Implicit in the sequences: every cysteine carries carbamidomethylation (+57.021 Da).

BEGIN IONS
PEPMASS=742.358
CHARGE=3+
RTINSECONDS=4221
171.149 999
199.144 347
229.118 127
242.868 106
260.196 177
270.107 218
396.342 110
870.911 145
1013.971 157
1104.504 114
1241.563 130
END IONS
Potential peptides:
- VVESAIANAEHN[+0.9840]EGADIDELK (55%)
Neutral mass: 2224.052 Da
Fragment annotation:
| m/z | ion |
|---|---|
| 171.149 | a2 |
| 199.144 | b2 |
| 229.118 | VE internal |
| 260.196 | y2 |
| 1013.971 | y19 2+ |
| 1104.504 | y10 |
| 1241.563 | y11 |

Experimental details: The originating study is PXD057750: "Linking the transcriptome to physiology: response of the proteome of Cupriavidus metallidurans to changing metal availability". The sample comes from Cupriavidus metallidurans CH34. Experimental condition: medium: Tris-buffered mineral salt medium with sodium gluconate. Proteins were subjected to digestion with trypsin. Acquired on Orbitrap Exploris 480 with HCD.